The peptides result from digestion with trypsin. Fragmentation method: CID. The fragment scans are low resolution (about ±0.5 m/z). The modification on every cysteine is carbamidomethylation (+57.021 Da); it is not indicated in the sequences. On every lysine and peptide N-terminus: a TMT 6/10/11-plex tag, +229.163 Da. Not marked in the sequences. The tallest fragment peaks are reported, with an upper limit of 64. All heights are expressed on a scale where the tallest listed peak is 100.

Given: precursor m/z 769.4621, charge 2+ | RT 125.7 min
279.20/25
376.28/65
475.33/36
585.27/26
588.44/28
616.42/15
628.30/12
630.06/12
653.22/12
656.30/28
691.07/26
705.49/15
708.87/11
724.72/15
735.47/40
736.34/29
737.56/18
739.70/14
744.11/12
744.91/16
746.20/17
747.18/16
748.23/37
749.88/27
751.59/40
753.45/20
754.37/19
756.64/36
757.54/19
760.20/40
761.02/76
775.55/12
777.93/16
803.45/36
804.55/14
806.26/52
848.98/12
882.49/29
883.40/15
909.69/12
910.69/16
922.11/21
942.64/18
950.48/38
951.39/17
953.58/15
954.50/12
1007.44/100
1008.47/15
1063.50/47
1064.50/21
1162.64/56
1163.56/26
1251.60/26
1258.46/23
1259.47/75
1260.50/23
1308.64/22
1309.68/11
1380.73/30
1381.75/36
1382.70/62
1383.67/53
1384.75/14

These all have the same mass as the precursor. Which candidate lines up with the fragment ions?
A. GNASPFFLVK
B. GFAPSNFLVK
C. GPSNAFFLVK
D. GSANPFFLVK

Choice C (GPSNAFFLVK). Matched b and y ion counts: 11 for A, 9 for B, 13 for C and 11 for D.

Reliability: 99%
Peak annotations: 376.28 = y1, 475.33 = y2, 585.27 = b4, 588.44 = y3, 628.30 = a5, 656.30 = b5, 735.47 = y4, 760.20 = precursor-H2O++, 803.45 = b6, 804.55 = b6 13C, 882.49 = y5, 883.40 = y5 13C, 950.48 = b7, 951.39 = b7 13C, 953.58 = y6, 954.50 = y6 13C, 1063.50 = b8, 1064.50 = b8 13C, 1162.64 = b9, 1163.56 = b9 13C, 1251.60 = y9